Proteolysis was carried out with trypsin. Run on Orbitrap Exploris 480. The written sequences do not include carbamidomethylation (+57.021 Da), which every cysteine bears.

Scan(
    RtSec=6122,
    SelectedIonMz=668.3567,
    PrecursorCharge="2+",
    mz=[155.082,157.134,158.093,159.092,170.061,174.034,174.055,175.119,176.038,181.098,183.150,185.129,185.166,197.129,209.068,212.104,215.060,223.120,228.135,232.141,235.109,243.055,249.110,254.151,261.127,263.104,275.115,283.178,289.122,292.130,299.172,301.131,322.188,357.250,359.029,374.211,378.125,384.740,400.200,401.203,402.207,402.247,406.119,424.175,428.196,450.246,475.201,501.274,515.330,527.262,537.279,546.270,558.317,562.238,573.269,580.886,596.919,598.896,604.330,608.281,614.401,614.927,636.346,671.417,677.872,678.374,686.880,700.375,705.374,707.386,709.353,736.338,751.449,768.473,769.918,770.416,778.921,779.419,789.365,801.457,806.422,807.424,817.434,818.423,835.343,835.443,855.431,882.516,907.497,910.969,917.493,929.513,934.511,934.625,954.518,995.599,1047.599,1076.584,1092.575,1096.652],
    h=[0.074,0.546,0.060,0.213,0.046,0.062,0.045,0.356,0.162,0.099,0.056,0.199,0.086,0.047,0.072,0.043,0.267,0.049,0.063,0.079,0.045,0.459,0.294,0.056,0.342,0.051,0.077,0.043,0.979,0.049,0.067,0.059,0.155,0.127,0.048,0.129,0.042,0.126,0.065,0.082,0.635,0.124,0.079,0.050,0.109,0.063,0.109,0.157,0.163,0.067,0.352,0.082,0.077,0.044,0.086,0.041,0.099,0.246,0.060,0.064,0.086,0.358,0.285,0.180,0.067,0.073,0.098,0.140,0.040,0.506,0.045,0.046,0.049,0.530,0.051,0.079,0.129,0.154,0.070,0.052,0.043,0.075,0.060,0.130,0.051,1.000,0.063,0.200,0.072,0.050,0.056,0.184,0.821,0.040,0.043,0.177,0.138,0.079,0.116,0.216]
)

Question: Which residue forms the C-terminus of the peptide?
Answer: Arginine, i.e. R.

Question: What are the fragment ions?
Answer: {"y1 +R": 175.119, "y2 +F": 322.188, "y3 +Q": 450.246, "y4 +S": 537.279, "y5 +V": 636.346, "y6 +A": 707.386, "y7 +Q": 835.443, "y8 +V": 934.511, "y9 +L": 1047.599, "b1 +(+27.99)-M(+15.99)": 176.038, "b2 +L": 289.122, "b3 +L": 402.207, "b4 +V": 501.274, "b6 +QA": 700.375, "y1-NH3": 158.093, "y7-H2O": 817.434, "y7-NH3": 818.423, "y8-NH3": 917.493, "a2": 261.127, "a3": 374.211, "internal-VQ": 228.135, "internal-VQA": 299.172}

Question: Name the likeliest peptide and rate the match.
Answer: (+27.99)-M(+15.99)LLVQAVSQFR (90%)